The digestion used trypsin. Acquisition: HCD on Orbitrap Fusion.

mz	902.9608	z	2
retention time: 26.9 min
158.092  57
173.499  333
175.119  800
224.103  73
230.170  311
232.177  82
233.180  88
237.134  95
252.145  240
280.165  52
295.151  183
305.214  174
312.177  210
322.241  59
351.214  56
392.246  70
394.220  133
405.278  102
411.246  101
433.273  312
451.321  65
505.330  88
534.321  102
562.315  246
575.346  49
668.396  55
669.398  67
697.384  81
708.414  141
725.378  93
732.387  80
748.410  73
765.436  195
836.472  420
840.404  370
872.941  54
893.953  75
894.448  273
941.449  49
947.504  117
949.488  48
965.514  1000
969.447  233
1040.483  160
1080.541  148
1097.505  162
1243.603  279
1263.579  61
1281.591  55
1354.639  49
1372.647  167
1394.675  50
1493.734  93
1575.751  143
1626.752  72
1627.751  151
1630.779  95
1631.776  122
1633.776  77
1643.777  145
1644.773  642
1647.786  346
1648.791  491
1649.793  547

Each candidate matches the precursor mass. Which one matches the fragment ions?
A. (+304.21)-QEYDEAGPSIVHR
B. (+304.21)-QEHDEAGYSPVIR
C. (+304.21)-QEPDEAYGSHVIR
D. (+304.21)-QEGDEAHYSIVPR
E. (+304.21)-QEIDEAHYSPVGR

A. b and y ion matches: 20 for A, 6 for B, 8 for C, 6 for D and 6 for E.

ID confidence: 0.99
Matched peaks:
158.092 y1-NH3
175.119 y1
237.134 internal-VH
295.151 y2-NH3
305.214 tag ion
312.177 y2
394.220 y3-NH3
405.278 a1
411.246 y3
433.273 b1
534.321 a2
562.315 b2
697.384 a3
708.414 y6
725.378 b3
748.410 y7-NH3
765.436 y7
836.472 y8
840.404 b4
893.953 prec-H2O 2+
894.448 prec-NH3 2+
941.449 a5
947.504 y9-H2O
965.514 y9
969.447 b5
1040.483 b6
1080.541 y10
1097.505 b7
1243.603 y11
1263.579 b9-H2O
1281.591 b9
1354.639 y12-H2O
1372.647 y12
1394.675 b10
1493.734 b11